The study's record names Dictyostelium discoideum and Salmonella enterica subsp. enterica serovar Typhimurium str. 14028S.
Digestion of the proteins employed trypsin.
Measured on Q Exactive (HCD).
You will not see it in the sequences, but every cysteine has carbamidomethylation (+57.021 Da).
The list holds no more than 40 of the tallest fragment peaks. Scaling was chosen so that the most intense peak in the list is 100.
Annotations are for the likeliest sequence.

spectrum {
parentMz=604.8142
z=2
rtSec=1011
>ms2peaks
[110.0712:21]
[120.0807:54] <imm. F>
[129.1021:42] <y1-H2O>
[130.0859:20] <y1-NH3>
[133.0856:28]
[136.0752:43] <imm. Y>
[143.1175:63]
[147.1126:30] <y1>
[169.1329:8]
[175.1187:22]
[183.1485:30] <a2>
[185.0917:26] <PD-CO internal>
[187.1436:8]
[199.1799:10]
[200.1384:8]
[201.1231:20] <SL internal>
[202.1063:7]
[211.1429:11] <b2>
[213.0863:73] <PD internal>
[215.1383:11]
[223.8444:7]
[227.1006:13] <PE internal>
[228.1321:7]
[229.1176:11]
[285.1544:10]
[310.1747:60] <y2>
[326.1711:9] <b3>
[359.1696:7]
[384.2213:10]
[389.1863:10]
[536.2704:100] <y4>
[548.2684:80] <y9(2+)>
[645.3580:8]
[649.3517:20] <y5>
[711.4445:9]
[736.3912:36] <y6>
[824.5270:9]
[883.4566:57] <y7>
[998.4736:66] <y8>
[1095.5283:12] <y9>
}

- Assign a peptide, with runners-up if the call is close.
  LPDFSLPEYK
Match confidence: 0.99

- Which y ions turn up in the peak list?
  y1, y2, y4, y5, y6, y7, y8 and y9.

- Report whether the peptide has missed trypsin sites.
  It has none.

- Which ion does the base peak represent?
  The peak at m/z 536.2704 belongs to y4, i.e. the last 4 residues (PEYK), charge 1+.

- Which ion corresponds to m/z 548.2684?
  That peak, m/z 548.2684, is y9(2+): the last 9 residues (PDFSLPEYK), charge 2+.